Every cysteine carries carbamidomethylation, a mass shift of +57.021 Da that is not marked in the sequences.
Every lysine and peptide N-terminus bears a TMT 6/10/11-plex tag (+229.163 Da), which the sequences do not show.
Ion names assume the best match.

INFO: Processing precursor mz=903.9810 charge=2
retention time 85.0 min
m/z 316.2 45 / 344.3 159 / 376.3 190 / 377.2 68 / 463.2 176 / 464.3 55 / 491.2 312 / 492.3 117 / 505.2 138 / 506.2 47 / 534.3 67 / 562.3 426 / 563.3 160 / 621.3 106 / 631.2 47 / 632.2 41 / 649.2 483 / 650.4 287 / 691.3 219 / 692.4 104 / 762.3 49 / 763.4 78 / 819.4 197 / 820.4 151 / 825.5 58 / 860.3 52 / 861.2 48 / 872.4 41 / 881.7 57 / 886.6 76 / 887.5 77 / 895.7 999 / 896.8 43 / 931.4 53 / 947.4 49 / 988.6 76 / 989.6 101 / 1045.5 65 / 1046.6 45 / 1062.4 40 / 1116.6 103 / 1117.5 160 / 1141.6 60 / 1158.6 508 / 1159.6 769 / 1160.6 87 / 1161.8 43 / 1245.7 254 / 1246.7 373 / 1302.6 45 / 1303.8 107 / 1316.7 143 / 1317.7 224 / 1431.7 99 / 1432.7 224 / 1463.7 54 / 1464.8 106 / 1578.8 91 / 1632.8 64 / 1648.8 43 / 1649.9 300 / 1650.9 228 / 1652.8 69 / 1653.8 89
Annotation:
  376.3 y1
  505.2 y2
  691.3 y3
  762.3 y4
  819.4 y5
  947.4 y6
  1158.6 y8
  1245.7 y9
  1316.7 y10
  1463.7 y11
  344.3 b1
  491.2 b2
  562.3 b3
  649.2 b4
  860.3 b6
  988.6 b7
  1045.5 b8
  1116.6 b9
  1302.6 b10
  1431.7 b11
  1141.6 y8-NH3
  631.2 b4-H2O
  316.2 a1
  463.2 a2
  534.3 a3
  621.3 a4
  377.2 y1 isotope
  492.3 b2 isotope
  506.2 y2 isotope
  563.3 b3 isotope
  692.4 y3 isotope
  1046.6 b8 isotope
Possible identities:
- NFASPNQGAWEK, secure
Formula: C76[13C]8H125N19[15N]2O23 | Bonds covered: 10 of 11 | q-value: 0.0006 | Protein's organism: Paratrimastix pyriformis | Observed mass: 1805.947 Da | Stretches of unproven order: P5-N6

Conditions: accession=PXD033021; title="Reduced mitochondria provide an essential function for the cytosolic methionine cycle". Organism(s): Paratrimastix pyriformis. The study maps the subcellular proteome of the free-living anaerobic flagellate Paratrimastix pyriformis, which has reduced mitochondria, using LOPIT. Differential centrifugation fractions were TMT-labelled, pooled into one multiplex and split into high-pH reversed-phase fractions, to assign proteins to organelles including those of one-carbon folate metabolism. The sample: material: cells; tmt channels: differential centrifugation subcellular fractions (LOPIT). Cleaved with trypsin. The instrument in this experiment was Orbitrap Fusion; ions were fragmented by CID. Fragment m/z values are accurate only to about 0.5.